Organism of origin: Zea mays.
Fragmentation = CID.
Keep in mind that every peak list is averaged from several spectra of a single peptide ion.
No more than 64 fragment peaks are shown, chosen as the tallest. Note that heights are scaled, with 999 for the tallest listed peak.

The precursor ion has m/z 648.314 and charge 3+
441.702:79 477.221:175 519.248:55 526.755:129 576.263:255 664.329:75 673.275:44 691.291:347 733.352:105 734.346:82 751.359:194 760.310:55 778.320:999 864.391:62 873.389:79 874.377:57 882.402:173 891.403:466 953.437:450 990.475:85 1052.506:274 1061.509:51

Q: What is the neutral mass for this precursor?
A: 1941.920 Da, found by subtracting 1.00728 from the m/z and multiplying the difference by 3.

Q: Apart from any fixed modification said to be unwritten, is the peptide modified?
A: None to report.

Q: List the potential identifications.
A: LHGNIESMAVLSDGTENR
Chance of being right: 0.99

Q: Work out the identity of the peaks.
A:
519.248 → y(4)
576.263 → y(5)
691.291 → y(6)
778.320 → y(7)
891.403 → y(8)
990.475 → y(9)
1061.509 → y(10)
664.329 → b(6)
751.359 → b(7)
882.402 → b(8)
441.702 → b(8) 2+
953.437 → b(9)
477.221 → b(9) 2+
1052.506 → b(10)
526.755 → b(10) 2+
673.275 → y(6)-H2O
760.310 → y(7)-H2O
873.389 → y(8)-H2O
874.377 → y(8)-NH3
733.352 → b(7)-H2O
734.346 → b(7)-NH3
864.391 → b(8)-H2O